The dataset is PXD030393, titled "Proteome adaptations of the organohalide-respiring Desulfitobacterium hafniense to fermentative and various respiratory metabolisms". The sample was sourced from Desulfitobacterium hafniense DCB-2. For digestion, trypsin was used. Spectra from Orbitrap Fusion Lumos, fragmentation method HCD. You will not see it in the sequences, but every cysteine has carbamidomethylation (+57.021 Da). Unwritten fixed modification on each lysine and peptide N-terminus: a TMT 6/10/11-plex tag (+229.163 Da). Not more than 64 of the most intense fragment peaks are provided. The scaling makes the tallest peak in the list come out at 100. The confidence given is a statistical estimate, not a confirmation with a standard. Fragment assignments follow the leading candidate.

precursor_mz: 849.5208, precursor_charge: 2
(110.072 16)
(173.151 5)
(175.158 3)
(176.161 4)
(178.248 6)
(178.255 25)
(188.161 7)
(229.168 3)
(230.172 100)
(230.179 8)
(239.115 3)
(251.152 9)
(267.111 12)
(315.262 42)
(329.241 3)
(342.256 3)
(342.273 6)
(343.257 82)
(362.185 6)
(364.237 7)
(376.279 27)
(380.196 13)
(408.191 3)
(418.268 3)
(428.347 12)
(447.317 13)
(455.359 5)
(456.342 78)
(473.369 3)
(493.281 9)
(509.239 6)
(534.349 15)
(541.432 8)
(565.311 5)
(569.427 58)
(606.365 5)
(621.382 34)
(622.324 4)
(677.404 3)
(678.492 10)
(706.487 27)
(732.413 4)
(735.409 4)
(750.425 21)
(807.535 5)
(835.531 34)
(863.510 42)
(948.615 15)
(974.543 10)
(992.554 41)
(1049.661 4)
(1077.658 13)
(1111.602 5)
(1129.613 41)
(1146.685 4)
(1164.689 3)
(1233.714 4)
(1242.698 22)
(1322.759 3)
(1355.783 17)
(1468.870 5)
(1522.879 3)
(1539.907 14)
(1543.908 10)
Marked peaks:
y1 +K	376.279
y2 +A	447.317
y3 +S	534.349
y4 +S	621.382
y5 +E	750.425
y6 +L	863.510
y7 +E	992.554
y8 +H	1129.613
y8++	565.311
y9 +L	1242.698
y10 +I	1355.783
b1 +I	343.257
b2 +I	456.342
b3 +L	569.427
b4 +H	706.487
b5 +E	835.531
b5++	418.268
b6 +L	948.615
b7 +E	1077.658
b8 +S	1164.689
b10 +SA	1322.759
y5-H2O	732.413
y7-H2O	974.543
y8-H2O	1111.602
b8-H2O	1146.685
b9-H2O	1233.714
a1	315.262
a2	428.347
a3	541.432
a4	678.492
a5	807.535
a7	1049.661
int. HE-CO	239.115
int. LH	251.152
int. HE	267.111
int. LHE-H2O	362.185
int. ILH	364.237
int. LHE	380.196
int. ILHE	493.281
int. HELE	509.239
imm. H	110.072
whole tag	230.172
ID: IILHELESSAK (99%)
Intensity explained: 87%
Bond coverage: 10 of 10
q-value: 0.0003
From protein: DNA mismatch repair protein MutS (mutS, Q24X61)
Residues: 791-801
Neutral mass: 1697.027 Da
Residues the ladder does not order: none